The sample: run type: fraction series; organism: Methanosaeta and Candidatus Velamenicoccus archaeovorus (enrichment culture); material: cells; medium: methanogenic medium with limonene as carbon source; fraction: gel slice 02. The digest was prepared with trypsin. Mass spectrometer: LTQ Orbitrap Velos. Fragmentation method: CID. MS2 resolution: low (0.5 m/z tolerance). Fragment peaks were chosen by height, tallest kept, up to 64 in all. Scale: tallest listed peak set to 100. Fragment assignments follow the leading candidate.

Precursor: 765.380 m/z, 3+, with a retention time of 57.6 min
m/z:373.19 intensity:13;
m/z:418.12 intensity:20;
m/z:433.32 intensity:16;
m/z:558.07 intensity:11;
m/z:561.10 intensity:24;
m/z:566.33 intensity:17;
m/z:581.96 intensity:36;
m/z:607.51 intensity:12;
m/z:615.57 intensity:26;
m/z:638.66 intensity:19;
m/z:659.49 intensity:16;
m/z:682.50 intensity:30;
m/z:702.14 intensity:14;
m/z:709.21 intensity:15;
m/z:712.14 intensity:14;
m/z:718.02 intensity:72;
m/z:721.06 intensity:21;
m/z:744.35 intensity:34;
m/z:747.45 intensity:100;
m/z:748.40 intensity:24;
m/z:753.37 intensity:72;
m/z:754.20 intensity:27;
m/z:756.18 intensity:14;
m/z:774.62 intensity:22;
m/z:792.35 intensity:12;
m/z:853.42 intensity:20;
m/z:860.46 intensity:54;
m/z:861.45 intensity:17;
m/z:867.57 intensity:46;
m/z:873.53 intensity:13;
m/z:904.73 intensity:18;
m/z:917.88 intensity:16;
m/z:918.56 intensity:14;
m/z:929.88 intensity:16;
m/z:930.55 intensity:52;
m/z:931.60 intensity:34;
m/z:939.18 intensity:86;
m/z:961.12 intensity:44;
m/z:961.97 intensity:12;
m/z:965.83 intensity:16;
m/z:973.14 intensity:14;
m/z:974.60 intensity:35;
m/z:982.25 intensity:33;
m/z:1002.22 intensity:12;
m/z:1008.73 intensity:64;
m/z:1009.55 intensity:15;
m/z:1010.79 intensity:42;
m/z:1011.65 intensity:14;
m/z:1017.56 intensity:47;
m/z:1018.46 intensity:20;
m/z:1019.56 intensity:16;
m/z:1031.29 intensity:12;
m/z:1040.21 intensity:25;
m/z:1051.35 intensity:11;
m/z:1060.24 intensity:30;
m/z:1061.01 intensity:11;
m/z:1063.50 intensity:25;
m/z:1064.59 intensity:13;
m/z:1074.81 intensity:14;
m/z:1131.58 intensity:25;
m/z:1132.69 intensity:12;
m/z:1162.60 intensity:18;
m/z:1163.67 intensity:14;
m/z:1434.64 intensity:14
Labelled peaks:
y4	433.32
y6	747.45
y7	860.46
y11^2	638.66
y16^2	939.18
y17^2	974.60
y18^2	1040.21
b4	418.12
b7	792.35
b13	1434.64
b13^2	718.02
b14^2	774.62
b15^2	867.57
b17^2	982.25
b18^2	1017.56
b19^2	1074.81
b12-H2O^2	659.49
b17-H2O^2	973.14
b18-H2O^2	1008.73
y5 or b10^2	561.10
y6 13C	748.40
y7 13C	861.45
ID: TNMAPNYNITSQVIWQTANK [90%]
Modified residues: none
Explained intensity: 46%
Cleavages seen: 12 of 19
Order not fixed by the main ion series: T1-N2, P5-Y7, N8-I9, T10-V13